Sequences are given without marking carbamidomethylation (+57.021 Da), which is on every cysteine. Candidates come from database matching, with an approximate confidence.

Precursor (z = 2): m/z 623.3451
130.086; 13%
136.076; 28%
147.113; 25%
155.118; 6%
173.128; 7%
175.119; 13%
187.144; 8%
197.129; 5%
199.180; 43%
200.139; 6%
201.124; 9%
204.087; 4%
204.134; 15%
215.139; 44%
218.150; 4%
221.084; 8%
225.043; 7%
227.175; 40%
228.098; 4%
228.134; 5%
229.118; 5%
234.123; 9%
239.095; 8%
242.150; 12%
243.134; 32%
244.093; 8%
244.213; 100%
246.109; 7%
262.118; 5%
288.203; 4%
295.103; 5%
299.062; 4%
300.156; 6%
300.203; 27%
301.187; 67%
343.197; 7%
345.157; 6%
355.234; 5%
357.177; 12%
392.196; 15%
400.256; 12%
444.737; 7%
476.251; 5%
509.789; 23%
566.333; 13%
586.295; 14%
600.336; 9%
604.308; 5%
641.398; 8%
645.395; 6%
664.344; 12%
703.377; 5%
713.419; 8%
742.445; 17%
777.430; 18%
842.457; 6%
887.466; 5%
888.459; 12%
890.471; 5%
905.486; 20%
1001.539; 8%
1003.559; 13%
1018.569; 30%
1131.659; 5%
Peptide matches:
- IENFTLQVPGK - 99%
Elemental formula: C57H92N14O17 | Monoisotopic mass: 1244.6765 Da | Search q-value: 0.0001 | Protein: ATP-binding cassette protein, putative (EHI_047760, B1N459) | Protein positions: 92-102 | Species: Entamoeba histolytica | Measured neutral mass: 1244.676 Da
Fragment assignments: 130.086 y1-17 | 147.113 y1 | 204.134 y2 | 215.139 a2 | 243.134 b2 | 301.187 y3 | 343.197 internal-TLQ | 357.177 b3 | 400.256 y4 | 476.251 internal-NFTL | 641.398 y6 | 742.445 y7 | 1003.559 y9

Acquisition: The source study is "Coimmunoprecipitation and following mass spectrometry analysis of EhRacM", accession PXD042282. Sample species: Entamoeba histolytica HM-1:IMSS. Sample conditions: strain: HM-1:IMSS; material: trophozoites; genotype: empty vector (pEhEx-HA mock); treatment: DSP crosslinking; medium: BIS medium; extract: anti-HA co-immunoprecipitation eluate. Digestion enzyme: trypsin. Spectrometer: Orbitrap Fusion Lumos.